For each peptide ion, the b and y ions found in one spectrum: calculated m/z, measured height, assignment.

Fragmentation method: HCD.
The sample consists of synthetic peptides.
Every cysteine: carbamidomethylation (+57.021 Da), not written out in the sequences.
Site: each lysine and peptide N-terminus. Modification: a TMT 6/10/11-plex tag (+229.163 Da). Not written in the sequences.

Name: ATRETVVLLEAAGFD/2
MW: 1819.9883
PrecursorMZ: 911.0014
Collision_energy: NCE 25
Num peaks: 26
281.113 11 y2
301.207 3 b1
338.135 4 y3
409.172 7 y4
480.209 6 y5
493.795 4 b7^2
550.337 11 b8^2
606.879 18 b9^2
609.251 4 y6
671.401 50 b10^2
687.399 2 b4
706.919 77 b11^2
722.336 3 y7
742.438 83 b12^2
770.948 100 b13^2
788.446 4 b5
835.420 3 y8
844.483 62 b14^2
887.515 7 b6
986.583 9 b7
1099.667 8 b8
1212.751 9 b9
1341.794 9 b10
1412.831 6 b11
1483.868 2 b12
1540.890 3 b13

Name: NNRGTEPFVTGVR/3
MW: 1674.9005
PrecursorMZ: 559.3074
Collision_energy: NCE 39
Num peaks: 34
175.119 98 y1
274.187 5 y2
307.682 15 b3^2
331.209 18 y3
336.193 5 b4^2
344.213 26 b1
386.717 11 b5^2
388.227 9 y7^2
432.257 42 y4
451.238 88 b6^2
458.256 21 b2
499.764 49 b7^2
503.272 2 y9^2
531.325 42 y5
573.299 74 b8^2
609.833 3 y11^2
614.357 3 b3
622.833 17 b9^2
666.855 3 y12^2
671.379 2 b4
673.357 7 b10^2
678.393 42 y6
701.867 12 b11^2
751.402 8 b12^2
772.426 3 b5
775.446 100 y7
901.469 17 b6
904.489 9 y8
998.522 1 b7
1005.536 7 y9
1062.558 21 y10
1145.590 9 b8
1244.658 1 b9
1402.728 1 b11

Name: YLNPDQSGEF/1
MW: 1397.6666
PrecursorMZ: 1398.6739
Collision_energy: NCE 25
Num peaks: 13
393.234 21 b1
506.318 34 b2
567.241 2 y5
620.361 100 b3
717.413 6 b4
779.321 33 y7
832.440 80 b5
893.364 10 y8
960.499 30 b6
1006.448 5 y9
1047.531 26 b7
1104.552 7 b8
1233.595 37 b9

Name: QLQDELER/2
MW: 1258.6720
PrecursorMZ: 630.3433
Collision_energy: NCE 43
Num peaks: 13
175.119 100 y1
304.162 8 y2
358.229 62 b1
417.246 24 y3
471.313 27 b2
546.288 45 y4
599.371 14 b3
661.315 5 y5
714.398 45 b4
789.374 4 y6
843.441 24 b5
902.458 9 y7
956.525 3 b6

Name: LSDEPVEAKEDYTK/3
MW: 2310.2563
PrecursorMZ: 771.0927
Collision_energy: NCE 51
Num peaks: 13
343.254 32 b1
376.276 21 y1
430.286 19 b2
477.323 11 y2
545.313 100 b3
640.387 13 y3
674.356 29 b4
755.414 3 y4
771.409 8 b5
836.446 1 b11^2
870.477 4 b6
884.456 3 y5
999.520 4 b7

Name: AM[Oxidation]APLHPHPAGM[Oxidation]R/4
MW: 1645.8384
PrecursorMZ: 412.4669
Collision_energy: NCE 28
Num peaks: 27
175.119 3 y1
274.136 100 y5^2
301.207 20 b1
306.817 2 y8^3
342.666 4 y6^2
367.534 9 b8^3
376.863 10 y10^3
379.176 20 y3
391.192 12 y7^2
399.885 1 b9^3
400.542 2 y11^3
423.564 3 b10^3
433.741 26 b6^2
448.243 26 b2
450.213 26 y4
459.722 12 y8^2
482.268 5 b7^2
516.264 5 y9^2
519.280 32 b3
547.266 20 y5
550.797 62 b8^2
564.790 14 y10^2
600.309 2 y11^2
684.325 4 y6
729.417 12 b5
781.377 9 y7
866.476 15 b6

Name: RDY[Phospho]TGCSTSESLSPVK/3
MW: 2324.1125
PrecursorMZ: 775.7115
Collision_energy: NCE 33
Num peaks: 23
286.702 19 y3^2
330.218 9 y4^2
376.276 41 y1
386.271 2 b1
475.344 13 y2
501.298 6 b2
531.717 5 b6^2
572.397 100 y3
575.234 2 b7^2
625.757 4 b8^2
659.429 68 y4
669.273 4 b9^2
733.795 30 b10^2
772.513 13 y5
777.311 30 b11^2
833.853 11 b12^2
859.545 18 y6
877.369 13 b13^2
902.397 2 b5
975.429 2 b15^2
988.588 4 y7
1075.620 4 y8
1466.582 2 b10

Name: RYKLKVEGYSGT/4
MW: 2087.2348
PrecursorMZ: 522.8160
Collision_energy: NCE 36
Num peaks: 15
120.066 67 y1
177.087 25 y2
193.639 3 b1^2
264.119 3 y3
302.869 3 b3^3
386.271 3 b1
459.650 5 b5^3
492.672 6 b6^3
535.687 43 b7^3
554.694 61 b8^3
609.048 87 b9^3
638.059 76 b10^3
657.066 100 b11^3
831.537 6 b8^2
913.069 4 b9^2

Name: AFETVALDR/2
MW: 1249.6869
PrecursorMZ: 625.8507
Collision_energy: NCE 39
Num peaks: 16
175.119 100 y1
290.146 6 y2
301.207 28 b1
403.230 4 y3
448.276 12 b2
474.267 5 y4
573.336 4 y5
577.318 27 b3
674.383 14 y6
678.366 40 b4
777.434 27 b5
803.426 8 y7
848.472 31 b6
950.494 17 y8
961.556 4 b7
1076.583 21 b8

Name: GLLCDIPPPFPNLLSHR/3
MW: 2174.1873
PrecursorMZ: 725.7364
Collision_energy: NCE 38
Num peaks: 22
175.119 7 y1
287.192 2 b1
312.178 1 y2
399.210 4 y3
400.276 15 b2
418.741 9 y7^2
492.275 3 y8^2
512.294 3 y4
513.360 17 b3
540.801 5 y9^2
589.327 55 y10^2
625.378 2 y5
637.854 12 y11^2
673.390 5 b4
739.421 2 y6
788.417 100 b5
836.474 20 y7
901.501 19 b6
983.542 3 y8
1080.595 17 y9
1177.648 15 y10
1274.700 6 y11

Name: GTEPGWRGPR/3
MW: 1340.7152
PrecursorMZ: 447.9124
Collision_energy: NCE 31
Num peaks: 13
175.119 10 y1
272.172 1 y2
287.192 1 b1
329.193 7 y3
336.190 1 y5^2
388.239 8 b2
413.228 100 y7^2
507.272 2 b7^2
517.282 53 b3
535.783 1 b8^2
584.309 4 b9^2
671.356 8 b5
728.395 1 y6

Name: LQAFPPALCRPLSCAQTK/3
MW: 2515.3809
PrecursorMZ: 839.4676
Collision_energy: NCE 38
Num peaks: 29
343.254 56 b1
376.276 25 y1
471.313 58 b2
477.323 16 y2
542.350 72 b3
567.313 4 y8^2
605.382 9 y3
645.364 3 y9^2
676.419 9 y4
689.418 89 b4
692.392 15 b10^2
725.379 5 y10^2
781.921 3 y11^2
786.471 4 b5
817.439 3 y12^2
836.450 9 y5
865.966 13 y13^2
914.492 100 y14^2
920.992 2 b14^2
923.482 13 y6
954.561 8 b7
988.026 22 y15^2
1020.540 4 b16^2
1023.545 13 y16^2
1036.566 2 y7
1067.645 4 b8
1087.574 19 y17^2
1133.619 21 y8
1827.977 3 y14

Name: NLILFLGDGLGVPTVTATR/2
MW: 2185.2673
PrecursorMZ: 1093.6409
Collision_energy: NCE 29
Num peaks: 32
175.119 8 y1
276.167 2 y2
344.213 23 b1
347.204 3 y3
448.251 9 y4
457.297 48 b2
547.320 3 y5
570.381 77 b3
648.367 1 y6
683.465 65 b4
745.420 49 y7
830.534 52 b5
844.489 6 y8
901.510 22 y9
943.618 42 b6
1000.639 9 b7
1014.594 5 y10
1071.616 100 y11
1115.666 49 b8
1172.688 7 b9
1186.643 12 y12
1243.664 62 y13
1285.772 14 b10
1342.793 14 b11
1356.748 39 y14
1441.862 32 b12
1503.817 49 y15
1616.901 47 y16
1639.962 1 b14
1729.985 17 y17
1739.031 1 b15
1843.069 7 y18